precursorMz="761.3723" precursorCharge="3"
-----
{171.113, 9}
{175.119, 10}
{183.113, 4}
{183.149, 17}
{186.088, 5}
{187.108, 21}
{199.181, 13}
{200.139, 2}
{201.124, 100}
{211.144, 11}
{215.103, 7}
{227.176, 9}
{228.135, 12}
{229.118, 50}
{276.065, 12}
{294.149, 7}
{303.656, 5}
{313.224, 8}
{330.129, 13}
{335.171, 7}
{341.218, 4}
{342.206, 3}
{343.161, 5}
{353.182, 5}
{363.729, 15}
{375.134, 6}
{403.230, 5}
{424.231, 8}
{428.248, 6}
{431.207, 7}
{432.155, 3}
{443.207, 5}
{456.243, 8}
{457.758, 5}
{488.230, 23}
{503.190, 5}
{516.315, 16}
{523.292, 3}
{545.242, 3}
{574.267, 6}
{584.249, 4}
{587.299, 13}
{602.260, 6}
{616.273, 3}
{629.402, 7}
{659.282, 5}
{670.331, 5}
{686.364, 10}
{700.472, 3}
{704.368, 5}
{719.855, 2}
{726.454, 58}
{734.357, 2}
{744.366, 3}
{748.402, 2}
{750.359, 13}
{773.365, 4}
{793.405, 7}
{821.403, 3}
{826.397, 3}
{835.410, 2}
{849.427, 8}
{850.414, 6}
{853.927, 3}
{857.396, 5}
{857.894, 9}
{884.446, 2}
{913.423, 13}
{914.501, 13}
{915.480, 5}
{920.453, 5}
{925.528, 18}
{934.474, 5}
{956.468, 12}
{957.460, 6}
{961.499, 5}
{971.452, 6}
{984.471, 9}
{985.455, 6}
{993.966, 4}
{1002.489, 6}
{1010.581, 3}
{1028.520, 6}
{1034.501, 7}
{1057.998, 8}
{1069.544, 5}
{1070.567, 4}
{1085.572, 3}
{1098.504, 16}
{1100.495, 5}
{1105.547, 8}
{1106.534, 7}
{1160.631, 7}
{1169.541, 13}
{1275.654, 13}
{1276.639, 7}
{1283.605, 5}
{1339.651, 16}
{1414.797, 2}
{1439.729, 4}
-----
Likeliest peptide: DILGGIC(+57.02)DVGLANAYYVGHM(+15.99)K, 99%
Modifications: carbamidomethylation on C7 and oxidation on M20; Mass error: +3.5 ppm; Intensity explained: 44%; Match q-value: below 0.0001
Annotation:
294.149,y2
431.207,y3
488.230,y4
587.299,y5
750.359,y6
913.423,y7
984.471,y8
1098.504,y9
1169.541,y10
1339.651,y12
670.331,y12++
719.855,y13++
857.396,y15++
229.118,b2
342.206,b3
456.243,b5
424.231,y4-CH4SO
686.364,y6-CH4SO
849.427,y7-CH4SO
1034.501,y9-CH4SO
1105.547,y10-CH4SO
1275.654,y12-CH4SO
201.124,a2
428.248,a5
228.135,int. LGG
341.218,int. ILGG
375.134,int. C(+57.02)DV
432.155,int. C(+57.02)DVG
857.894,y15++ isotope

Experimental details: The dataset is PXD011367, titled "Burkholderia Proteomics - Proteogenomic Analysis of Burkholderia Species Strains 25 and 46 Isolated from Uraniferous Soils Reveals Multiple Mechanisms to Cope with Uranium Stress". Species of origin: Burkholderia sp. H5.7(2011). Experimental condition: strain: SRS-46; genome: SAMN08567954; material: cells; treatment: untreated (no uranium); dose: 0 µM uranium; time: 1 day; medium: 4 M medium with 0.04% yeast extract. Protease for the digest: trypsin. The mass spectrometer used for acquisition was Q Exactive.